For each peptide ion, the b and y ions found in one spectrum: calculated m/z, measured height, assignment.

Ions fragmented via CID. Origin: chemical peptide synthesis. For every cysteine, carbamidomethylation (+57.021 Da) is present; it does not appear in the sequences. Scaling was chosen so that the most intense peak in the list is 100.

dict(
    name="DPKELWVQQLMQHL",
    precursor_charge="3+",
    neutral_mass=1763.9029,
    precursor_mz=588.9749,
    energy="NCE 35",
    mz_array=[199.113, 269.161, 321.176, 341.182, 385.205, 397.219, 434.732, 449.234, 470.225, 498.768, 528.260, 562.790, 619.332, 641.344, 648.350, 684.853, 712.871, 748.882, 769.403, 776.919, 817.411, 825.445, 868.456, 897.461, 996.530, 1124.573],
    intensity_array=[1, 9, 3, 3, 11, 13, 21, 18, 4, 74, 72, 35, 100, 36, 3, 27, 4, 19, 68, 3, 37, 2, 25, 18, 8, 2],
    ion=["y3(2+)", "y2", "y5(2+)", "b3", "y6(2+)", "y3", "b7(2+)", "y7(2+)", "b4", "y8(2+)", "y4", "b9(2+)", "b10(2+)", "y5", "y10(2+)", "b11(2+)", "y11(2+)", "b12(2+)", "y6", "y12(2+)", "b13(2+)", "y13(2+)", "b7", "y7", "y8", "b9"]
)

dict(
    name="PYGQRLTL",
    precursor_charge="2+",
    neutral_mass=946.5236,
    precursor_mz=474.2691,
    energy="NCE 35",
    mz_array=[233.150, 261.123, 301.656, 318.145, 344.211, 358.198, 408.722, 425.743, 446.203, 502.335, 602.305, 630.393, 687.415, 715.389, 816.436, 850.478],
    intensity_array=[51, 17, 4, 4, 5, 5, 37, 4, 3, 5, 4, 5, 100, 7, 4, 25],
    ion=["y2", "b2", "b5(2+)", "b3", "y6(2+)", "b6(2+)", "b7(2+)", "y7(2+)", "b4", "y4", "b5", "y5", "y6", "b6", "b7", "y7"]
)

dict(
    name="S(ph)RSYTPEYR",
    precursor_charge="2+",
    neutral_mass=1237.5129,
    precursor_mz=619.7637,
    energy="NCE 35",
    mz_array=[175.119, 324.107, 338.182, 411.139, 532.708, 536.265, 564.278, 574.202, 665.325, 675.250, 828.389, 901.345, 915.421, 1064.408],
    intensity_array=[1, 5, 100, 2, 1, 33, 14, 4, 8, 6, 3, 31, 11, 3],
    ion=["y1", "b2", "y2", "b3", "b8(2+)", "y8(2+)", "y4", "b4", "y5", "b5", "y6", "b7", "y7", "b8"]
)

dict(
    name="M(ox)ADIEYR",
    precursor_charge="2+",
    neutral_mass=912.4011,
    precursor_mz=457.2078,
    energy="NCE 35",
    mz_array=[175.119, 219.080, 334.107, 338.182, 447.191, 467.225, 576.233, 580.309, 695.336, 739.297, 766.373],
    intensity_array=[29, 43, 31, 69, 21, 62, 24, 55, 100, 7, 14],
    ion=["y1", "b2", "b3", "y2", "b4", "y3", "b5", "y4", "y5", "b6", "y6"]
)

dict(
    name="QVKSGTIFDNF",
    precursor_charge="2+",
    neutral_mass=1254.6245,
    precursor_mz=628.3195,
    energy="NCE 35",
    mz_array=[228.134, 250.645, 280.129, 356.229, 357.711, 395.156, 431.245, 443.261, 488.759, 500.283, 514.756, 542.225, 545.780, 564.290, 601.330, 655.309, 714.414, 756.356, 813.378, 861.483, 900.410, 976.510, 1028.505, 1090.553, 1127.573],
    intensity_array=[9, 1, 27, 4, 1, 27, 3, 2, 22, 5, 19, 98, 100, 7, 21, 15, 35, 5, 6, 27, 33, 46, 43, 6, 2],
    ion=["b2", "b5(2+)", "y2", "b3", "b7(2+)", "y3", "b8(2+)", "b4", "b9(2+)", "b5", "y9(2+)", "y4", "b10(2+)", "y10(2+)", "b6", "y5", "b7", "y6", "y7", "b8", "y8", "b9", "y9", "b10", "y10"]
)

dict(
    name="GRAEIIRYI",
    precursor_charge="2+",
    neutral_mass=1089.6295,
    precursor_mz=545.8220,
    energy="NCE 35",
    mz_array=[214.130, 295.165, 320.692, 398.743, 414.210, 451.266, 480.275, 517.311, 527.294, 564.350, 640.378, 677.434, 806.477, 877.514],
    intensity_array=[10, 15, 5, 100, 60, 20, 30, 10, 40, 30, 30, 55, 20, 55],
    ion=["b2", "y2", "b6(2+)", "b7(2+)", "b4", "y3", "b8(2+)", "y8(2+)", "b5", "y4", "b6", "y5", "y6", "y7"]
)

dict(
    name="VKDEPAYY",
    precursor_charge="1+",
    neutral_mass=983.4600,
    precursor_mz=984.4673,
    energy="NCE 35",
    mz_array=[343.198, 345.145, 416.182, 472.240, 513.234, 569.293, 640.330, 642.277, 757.304, 803.393, 885.399],
    intensity_array=[2, 12, 2, 11, 53, 5, 12, 5, 2, 100, 6],
    ion=["b3", "y2", "y3", "b4", "y4", "b5", "b6", "y5", "y6", "b7", "y7"]
)